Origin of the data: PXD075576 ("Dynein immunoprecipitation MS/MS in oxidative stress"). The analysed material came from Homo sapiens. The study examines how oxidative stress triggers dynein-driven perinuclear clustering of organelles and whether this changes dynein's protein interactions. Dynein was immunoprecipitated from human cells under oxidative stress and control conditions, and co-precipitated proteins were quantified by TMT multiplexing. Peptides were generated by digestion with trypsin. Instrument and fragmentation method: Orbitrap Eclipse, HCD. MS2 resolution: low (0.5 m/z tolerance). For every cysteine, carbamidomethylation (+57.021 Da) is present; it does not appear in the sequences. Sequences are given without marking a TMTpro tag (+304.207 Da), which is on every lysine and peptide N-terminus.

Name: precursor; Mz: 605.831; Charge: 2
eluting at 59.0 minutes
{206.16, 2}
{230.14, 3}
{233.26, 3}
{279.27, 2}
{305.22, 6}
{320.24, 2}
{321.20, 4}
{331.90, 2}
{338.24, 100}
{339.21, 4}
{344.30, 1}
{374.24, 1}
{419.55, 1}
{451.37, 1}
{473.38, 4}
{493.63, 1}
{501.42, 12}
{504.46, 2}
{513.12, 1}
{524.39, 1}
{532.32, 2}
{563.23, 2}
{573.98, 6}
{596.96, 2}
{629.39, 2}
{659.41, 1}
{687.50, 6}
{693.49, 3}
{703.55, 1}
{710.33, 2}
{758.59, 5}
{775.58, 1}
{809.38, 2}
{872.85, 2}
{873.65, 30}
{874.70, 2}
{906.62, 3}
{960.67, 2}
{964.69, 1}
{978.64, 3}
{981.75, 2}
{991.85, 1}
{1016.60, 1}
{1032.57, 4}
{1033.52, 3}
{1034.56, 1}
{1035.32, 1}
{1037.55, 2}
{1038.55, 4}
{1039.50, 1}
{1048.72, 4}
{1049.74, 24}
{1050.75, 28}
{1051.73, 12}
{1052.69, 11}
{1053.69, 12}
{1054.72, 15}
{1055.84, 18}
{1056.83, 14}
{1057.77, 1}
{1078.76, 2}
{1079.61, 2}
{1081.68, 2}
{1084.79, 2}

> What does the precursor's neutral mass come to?
A neutral mass of 1209.647 Da follows from (m/z − 1.00728) × 2.

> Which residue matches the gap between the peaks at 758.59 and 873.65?
Here the gap is 115.06, a match for aspartate (D) with its residue mass of 115.03.

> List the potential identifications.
{"PVWADYR": "98%"}

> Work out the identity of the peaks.
321.20: y2-NH3 | 338.24: y2 | 473.38: a2 | 501.42: b2 | 596.96: prec-H2O++ | 687.50: b3 | 693.49: y5-NH3 | 710.33: y5 | 758.59: b4 | 873.65: b5 | 874.70: b5 isotope